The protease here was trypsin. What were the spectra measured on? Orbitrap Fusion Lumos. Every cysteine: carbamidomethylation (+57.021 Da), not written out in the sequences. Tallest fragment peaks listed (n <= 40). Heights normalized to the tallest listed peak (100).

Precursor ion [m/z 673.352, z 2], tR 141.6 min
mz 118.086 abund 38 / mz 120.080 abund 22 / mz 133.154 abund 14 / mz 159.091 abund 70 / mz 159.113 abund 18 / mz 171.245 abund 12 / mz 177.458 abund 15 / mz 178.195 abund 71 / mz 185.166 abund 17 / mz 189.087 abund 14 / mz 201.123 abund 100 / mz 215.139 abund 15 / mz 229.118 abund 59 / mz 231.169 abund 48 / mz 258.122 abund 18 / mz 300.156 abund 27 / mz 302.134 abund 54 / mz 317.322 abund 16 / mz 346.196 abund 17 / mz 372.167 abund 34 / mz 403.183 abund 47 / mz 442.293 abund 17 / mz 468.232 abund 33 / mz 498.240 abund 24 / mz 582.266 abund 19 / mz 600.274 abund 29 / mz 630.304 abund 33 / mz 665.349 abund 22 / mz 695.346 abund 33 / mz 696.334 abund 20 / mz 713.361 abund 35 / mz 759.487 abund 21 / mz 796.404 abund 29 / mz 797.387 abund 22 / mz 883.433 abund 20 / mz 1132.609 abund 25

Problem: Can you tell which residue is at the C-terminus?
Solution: V, that is, valine.

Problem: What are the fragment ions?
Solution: 118.086 -> y1, 159.091 -> immonium W, 189.087 -> internal TS, 201.123 -> a2, 215.139 -> internal LT, 229.118 -> b2, 231.169 -> y2, 258.122 -> internal AW, 300.156 -> b3, 302.134 -> internal SVD, 346.196 -> y3, 372.167 -> internal AWN, 403.183 -> internal TSVD, 582.266 -> b5-H2O, 600.274 -> b5, 695.346 -> b6-H2O, 696.334 -> b6-NH3, 713.361 -> b6, 796.404 -> b7-H2O, 797.387 -> b7-NH3, 883.433 -> b8-H2O

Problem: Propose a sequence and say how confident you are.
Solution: EVAWNLTSVDLV (prob. 0.99)

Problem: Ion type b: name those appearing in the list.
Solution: b2, b3, b5 and b6.

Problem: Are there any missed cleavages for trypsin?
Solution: None.